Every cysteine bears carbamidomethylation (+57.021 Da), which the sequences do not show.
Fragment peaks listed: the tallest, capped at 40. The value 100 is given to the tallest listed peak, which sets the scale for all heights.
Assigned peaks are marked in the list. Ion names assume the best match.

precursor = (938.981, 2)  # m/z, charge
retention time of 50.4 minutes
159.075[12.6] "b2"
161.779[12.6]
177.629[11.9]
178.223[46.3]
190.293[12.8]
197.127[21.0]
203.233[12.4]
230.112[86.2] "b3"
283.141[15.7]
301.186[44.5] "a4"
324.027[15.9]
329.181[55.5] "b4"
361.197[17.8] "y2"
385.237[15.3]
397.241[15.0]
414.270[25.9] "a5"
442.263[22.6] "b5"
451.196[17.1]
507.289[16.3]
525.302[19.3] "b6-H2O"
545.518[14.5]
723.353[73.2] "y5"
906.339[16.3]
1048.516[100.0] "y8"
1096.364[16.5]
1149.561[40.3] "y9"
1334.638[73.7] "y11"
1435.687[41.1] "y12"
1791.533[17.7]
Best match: TGAVLTGQTPLDAQYWR
Estimated probability: 99%
Mods: none
Molecular formula: C84H129N23O26
Calculated mass: 1875.9479 Da
Backbone bonds with an ion: 9 of 16
Protein's organism: Mycolicibacterium smegmatis
Precursor neutral mass: 1875.947 Da
Order taken from the database: T1-G2, G7-Q8, P10-D12, A13-Y15, W16-R17

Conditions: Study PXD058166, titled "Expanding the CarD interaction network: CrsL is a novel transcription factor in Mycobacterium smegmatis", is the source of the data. The sample analysed here came from Mycolicibacterium smegmatis. Sample conditions: material: cells; genotype: ApeB-FLAG; treatment: anhydrotetracycline induction; dose: 10 ng/mL anhydrotetracycline; time: stationary phase (24 h); medium: Middlebrook 7H9 with 0.2% glycerol and 0.05% Tween 80; extract: anti-FLAG immunoprecipitation eluate. Digestion protease: trypsin. MS2 spectra: HCD, acquired on Orbitrap Fusion Lumos.